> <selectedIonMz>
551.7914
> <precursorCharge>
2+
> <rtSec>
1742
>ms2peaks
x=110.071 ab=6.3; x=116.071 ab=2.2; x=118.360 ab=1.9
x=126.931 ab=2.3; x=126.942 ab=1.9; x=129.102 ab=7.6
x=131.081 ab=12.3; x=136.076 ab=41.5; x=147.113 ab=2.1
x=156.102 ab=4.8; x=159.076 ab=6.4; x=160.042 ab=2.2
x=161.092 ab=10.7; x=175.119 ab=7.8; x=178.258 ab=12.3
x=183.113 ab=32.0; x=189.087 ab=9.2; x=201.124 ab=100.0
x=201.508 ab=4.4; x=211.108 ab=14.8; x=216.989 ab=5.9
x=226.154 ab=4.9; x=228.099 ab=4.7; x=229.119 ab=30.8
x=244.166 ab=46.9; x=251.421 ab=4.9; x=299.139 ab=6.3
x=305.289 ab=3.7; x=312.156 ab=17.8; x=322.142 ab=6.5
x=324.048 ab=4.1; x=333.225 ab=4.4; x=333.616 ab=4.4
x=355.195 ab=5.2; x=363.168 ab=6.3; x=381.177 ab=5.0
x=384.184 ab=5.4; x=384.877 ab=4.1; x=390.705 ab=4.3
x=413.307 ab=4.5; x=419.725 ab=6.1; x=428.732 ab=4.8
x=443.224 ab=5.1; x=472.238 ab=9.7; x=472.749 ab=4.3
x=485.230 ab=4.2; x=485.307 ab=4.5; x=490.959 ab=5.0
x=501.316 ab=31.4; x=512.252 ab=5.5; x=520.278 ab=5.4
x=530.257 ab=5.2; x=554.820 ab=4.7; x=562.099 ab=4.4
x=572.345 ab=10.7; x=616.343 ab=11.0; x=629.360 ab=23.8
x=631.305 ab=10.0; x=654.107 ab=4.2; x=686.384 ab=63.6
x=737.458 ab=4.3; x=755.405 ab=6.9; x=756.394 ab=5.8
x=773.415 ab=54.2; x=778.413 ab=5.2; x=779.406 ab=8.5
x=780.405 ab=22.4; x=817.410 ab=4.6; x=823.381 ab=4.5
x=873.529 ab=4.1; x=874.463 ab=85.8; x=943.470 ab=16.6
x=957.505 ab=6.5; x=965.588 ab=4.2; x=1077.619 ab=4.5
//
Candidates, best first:
- EVTSGGSLQPK	0.99
PTMs: none; Monoisotopic mass: 1101.5666 Da; Precursor mass error: +1.5 ppm; Share of listed intensity explained: 55%; Neutral mass: 1101.568 Da
Fragment matches: 201.124 -> a2, 874.463 -> y9, 686.384 -> y7, 773.415 -> y8, 244.166 -> y2, 229.119 -> b2, 629.360 -> y6, 312.156 -> b3-H2O, 211.108 -> b2-H2O, 161.092 -> internal-TS-CO, 572.345 -> y5, 189.087 -> internal-TS, 129.102 -> y1-H2O, 755.405 -> y8-H2O, 756.394 -> y8-NH3, 355.195 -> y3-NH3, 226.154 -> y2-H2O, 428.732 -> y9-H2O 2+, 485.307 -> y4, 147.113 -> y1
Likely interfering peptide: SAYYDPKTR [z=2] - 159.076 -> b2, 175.119 -> y1, 322.142 -> b3, 501.316 -> y4, 616.343 -> y5, 779.406 -> y6

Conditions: The sample derives from Homo sapiens. Sample details: clinical group: acute myeloid leukemia; extract: HLA-bound peptides (immunoprecipitation). These peptides were analyzed without prior protease digestion. Ion dissociation was performed by HCD.